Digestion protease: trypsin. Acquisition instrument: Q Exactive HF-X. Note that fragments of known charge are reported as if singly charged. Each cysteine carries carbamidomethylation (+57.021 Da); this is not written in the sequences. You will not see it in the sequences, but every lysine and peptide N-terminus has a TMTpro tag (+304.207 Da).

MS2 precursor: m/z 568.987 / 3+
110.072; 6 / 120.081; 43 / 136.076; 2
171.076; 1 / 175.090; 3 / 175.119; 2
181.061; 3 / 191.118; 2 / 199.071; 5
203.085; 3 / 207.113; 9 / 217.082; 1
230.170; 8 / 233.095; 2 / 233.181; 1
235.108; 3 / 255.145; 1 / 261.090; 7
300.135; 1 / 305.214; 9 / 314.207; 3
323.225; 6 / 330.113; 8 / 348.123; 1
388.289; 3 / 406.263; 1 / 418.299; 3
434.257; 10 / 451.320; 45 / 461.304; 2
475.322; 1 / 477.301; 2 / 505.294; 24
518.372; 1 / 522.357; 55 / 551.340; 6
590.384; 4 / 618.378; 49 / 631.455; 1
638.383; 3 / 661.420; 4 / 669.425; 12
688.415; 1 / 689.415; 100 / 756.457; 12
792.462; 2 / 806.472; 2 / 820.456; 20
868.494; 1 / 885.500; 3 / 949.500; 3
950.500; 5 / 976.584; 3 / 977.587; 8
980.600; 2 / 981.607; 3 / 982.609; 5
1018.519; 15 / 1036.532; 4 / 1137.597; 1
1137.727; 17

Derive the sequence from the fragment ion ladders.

The precursor, m/z 568.987 with charge state 3+, has neutral mass 1703.939 Da.

For the y series, read from the C-terminus and start from water plus a proton (19.018):
y1 451.320: +432.302 = K(+304.21)
y2 522.357: +71.037 = A
y3 669.425: +147.068 = F
y4 756.457: +87.032 = S
y5 885.500: +129.043 = E
Final y -> MH+: 819.45 = an unread stretch

The b-ion series, read from the N-terminus, with a start of 1.007 (one proton):
b1 434.257: +433.250 = E with the terminal +304.21
b2 505.294: +71.037 = A
b3 618.378: +113.084 = L/I
b4 689.415: +71.037 = A
b5 820.456: +131.041 = M
b6 949.500: +129.044 = E
b7 1036.532: +87.032 = S
Step from the final b ion to the whole peptide (MH+ - H2O): 650.40 = an unread stretch

The peptide comes out as EALAMESFAK, calculated mass 1703.941 Da. The ladders do not distinguish L from I.

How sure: near certain, 99%
Fragment annotation: 689.415 = b4, 522.357 = y2, 618.378 = b3, 451.320 = y1, 120.081 = F immonium, 505.294 = b2, 820.456 = b5, 1018.519 = b7-H2O, 669.425 = y3, 756.457 = y4, 434.257 = b1, 305.214 = cleaved tag, 207.113 = internal-SF-CO, 330.113 = internal-MES-H2O, 261.090 = internal-ME, 199.071 = internal-ES-H2O, 590.384 = a3, 1036.532 = b7, 661.420 = a4, 885.500 = y5, 175.090 = internal-AM-CO, 203.085 = internal-AM, 949.500 = b6, 235.108 = internal-SF, 233.095 = internal-ME-CO, 792.462 = a5, 477.301 = a2, 217.082 = internal-ES, 406.263 = a1, 348.123 = internal-MES